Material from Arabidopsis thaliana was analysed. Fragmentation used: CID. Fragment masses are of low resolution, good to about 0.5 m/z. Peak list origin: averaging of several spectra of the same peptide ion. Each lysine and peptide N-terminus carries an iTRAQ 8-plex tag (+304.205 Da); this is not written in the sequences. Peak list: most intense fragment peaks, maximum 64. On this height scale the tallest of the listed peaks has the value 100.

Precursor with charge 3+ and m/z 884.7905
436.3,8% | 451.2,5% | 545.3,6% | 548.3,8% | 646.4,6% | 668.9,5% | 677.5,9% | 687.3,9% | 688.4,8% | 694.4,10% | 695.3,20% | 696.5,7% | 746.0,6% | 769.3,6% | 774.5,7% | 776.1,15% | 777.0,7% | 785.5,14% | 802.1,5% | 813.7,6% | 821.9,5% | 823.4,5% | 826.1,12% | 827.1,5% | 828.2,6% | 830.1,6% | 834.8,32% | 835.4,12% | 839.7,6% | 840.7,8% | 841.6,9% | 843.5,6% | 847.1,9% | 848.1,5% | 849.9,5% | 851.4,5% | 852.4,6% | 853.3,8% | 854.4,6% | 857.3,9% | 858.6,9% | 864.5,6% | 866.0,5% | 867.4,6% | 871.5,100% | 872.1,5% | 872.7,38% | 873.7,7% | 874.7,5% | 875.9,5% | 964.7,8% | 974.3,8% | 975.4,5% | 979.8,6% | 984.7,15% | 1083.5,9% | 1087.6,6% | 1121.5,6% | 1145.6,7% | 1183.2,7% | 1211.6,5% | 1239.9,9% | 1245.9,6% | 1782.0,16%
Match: N[Deamidated]QFPGANDFGSEVIPGATSLGLR - 45% / NQ[Deamidated]FPGANDFGSEVIPGATSLGLR - 35% / NQFPGAN[Deamidated]DFGSEVIPGATSLGLR - 5%
The doubt is over which residue is modified.
Protein match: Glucose-1-phosphate adenylyltransferase small subunit, chloroplastic (APS1, P55228)
Organism: Arabidopsis thaliana
Annotated peaks (top candidate):
m/z 436.3: y9++
m/z 545.3: y5+
m/z 548.3: b2+
m/z 646.4: y6+
m/z 677.5: b3-H2O+ or b10++
m/z 695.3: b3+
m/z 696.5: b3+ M+1
m/z 785.5: b12++
m/z 826.1: b13-H2O++
m/z 834.8: b13++
m/z 871.5: y9+
m/z 979.8: y20++
m/z 984.7: y10+
m/z 1083.5: y11+
m/z 1121.5: a8+
m/z 1145.6: b20-H2O++
m/z 1183.2: b21++
m/z 1239.9: b22++
m/z 1782.0: b14+